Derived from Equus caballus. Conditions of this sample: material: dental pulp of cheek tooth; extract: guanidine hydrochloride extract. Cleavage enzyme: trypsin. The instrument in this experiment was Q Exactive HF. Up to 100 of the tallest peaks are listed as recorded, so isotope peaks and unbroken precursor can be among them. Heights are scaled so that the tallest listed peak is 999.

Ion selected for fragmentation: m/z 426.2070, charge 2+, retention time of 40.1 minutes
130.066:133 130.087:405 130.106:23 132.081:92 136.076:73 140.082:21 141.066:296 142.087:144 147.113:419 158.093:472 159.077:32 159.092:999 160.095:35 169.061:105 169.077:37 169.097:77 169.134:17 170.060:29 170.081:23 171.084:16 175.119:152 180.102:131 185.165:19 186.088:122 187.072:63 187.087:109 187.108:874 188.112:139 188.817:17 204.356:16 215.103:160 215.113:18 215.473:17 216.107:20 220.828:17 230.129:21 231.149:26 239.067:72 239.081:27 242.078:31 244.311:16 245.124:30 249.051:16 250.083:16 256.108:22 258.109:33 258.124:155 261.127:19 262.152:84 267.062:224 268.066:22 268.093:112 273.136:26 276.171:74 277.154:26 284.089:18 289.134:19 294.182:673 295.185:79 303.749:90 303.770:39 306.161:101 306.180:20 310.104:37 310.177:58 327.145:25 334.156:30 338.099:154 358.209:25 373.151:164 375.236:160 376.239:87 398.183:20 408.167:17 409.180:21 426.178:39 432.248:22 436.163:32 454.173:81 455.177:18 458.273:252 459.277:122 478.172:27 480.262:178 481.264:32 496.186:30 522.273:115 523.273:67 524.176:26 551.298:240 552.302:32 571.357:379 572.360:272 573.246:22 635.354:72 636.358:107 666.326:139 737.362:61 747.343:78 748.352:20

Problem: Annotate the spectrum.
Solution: y1 at 147.113, y2 at 294.182, y3 at 480.262, y4 at 551.298, y5 at 666.326, y6 at 737.362, b2 at 186.088, y1-NH3 at 130.087, y2-H2O at 276.171, y2-NH3 at 277.154, b2-NH3 at 169.061, b3-NH3 at 284.089, a2 at 158.093, ADA internal at 258.109, DAW internal at 373.151, immonium W at 159.092, immonium W isotope at 160.095, y2 isotope at 295.185, y3 isotope at 481.264, y4 isotope at 552.302

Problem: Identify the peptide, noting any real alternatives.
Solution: NADAWFK
Assignment confidence: 99%
Also possible: none